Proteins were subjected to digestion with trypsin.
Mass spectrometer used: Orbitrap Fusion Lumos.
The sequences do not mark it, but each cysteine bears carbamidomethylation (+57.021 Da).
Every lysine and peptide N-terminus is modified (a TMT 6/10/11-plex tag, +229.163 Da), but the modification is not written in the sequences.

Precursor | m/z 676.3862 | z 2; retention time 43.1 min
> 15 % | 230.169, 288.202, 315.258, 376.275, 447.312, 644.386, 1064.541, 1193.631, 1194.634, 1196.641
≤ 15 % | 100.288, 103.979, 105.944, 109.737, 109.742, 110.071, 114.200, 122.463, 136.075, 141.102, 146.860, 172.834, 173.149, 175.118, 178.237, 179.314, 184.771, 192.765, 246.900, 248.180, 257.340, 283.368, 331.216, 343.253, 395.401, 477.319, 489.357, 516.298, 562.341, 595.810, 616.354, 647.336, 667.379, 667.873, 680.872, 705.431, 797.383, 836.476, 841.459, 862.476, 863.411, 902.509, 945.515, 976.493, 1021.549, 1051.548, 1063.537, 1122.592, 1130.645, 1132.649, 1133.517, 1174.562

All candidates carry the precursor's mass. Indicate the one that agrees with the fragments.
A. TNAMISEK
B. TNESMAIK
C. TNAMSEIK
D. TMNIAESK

Candidate C. In terms of matched b and y ions, the counts are 8 for A, 6 for B, 10 for C and 4 for D.

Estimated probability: 0.98
Labelled peaks:
m/z 230.17: whole tag
m/z 376.28: y1
m/z 863.41: b6
m/z 976.49: b7
m/z 667.87: precursor-NH3++
m/z 667.38: precursor-H2O++
m/z 331.22: b1
m/z 1021.55: y7
m/z 836.48: y5
m/z 705.43: y4
m/z 647.34: b4
m/z 489.36: y2
m/z 516.30: b3